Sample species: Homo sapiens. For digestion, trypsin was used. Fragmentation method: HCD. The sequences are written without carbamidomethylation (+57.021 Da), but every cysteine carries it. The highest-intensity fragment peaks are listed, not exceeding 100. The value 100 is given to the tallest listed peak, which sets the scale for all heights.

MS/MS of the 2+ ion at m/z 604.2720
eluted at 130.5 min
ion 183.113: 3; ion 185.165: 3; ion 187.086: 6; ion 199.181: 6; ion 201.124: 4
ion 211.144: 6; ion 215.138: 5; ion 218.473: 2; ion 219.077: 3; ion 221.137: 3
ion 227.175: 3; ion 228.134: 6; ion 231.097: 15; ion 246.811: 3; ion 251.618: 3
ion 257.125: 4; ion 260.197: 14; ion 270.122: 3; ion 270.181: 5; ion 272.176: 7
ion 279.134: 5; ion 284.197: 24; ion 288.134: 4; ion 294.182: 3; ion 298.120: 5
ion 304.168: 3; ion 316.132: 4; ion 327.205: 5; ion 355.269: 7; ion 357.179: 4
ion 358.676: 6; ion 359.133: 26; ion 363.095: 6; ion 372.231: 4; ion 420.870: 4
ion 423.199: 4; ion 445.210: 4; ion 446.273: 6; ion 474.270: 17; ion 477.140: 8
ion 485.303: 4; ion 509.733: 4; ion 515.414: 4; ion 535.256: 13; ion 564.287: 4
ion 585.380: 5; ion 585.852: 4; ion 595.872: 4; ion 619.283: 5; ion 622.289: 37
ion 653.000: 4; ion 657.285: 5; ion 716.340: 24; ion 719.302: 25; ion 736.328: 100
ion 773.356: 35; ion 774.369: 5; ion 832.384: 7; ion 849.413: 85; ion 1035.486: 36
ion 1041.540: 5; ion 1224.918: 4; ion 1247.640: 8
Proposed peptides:
1. [Carbamyl]-EWLNSCDLK (confident, 99%)
Modifications: carbamylation on the N-terminus | Chemical formula: C51H78N14O18S | Calculated mass: 1206.5339 Da | Share of listed intensity explained: 54% | Backbone bonds with an ion: 6 of 8 | Neutral mass: 1206.529 Da | Order not shown by the fragments: C6-D7, L8-K9
Interpreted peaks:
- 736.328: y6
- 849.413: y7
- 622.289: y5
- 1035.486: y8
- 359.133: b2
- 719.302: y6-17
- 260.197: y2
- 535.256: y4
- 477.140: int NSCD
- 832.384: y7-17
- 363.095: int SCD
- 228.134: int LN
- 509.733: y8-17^2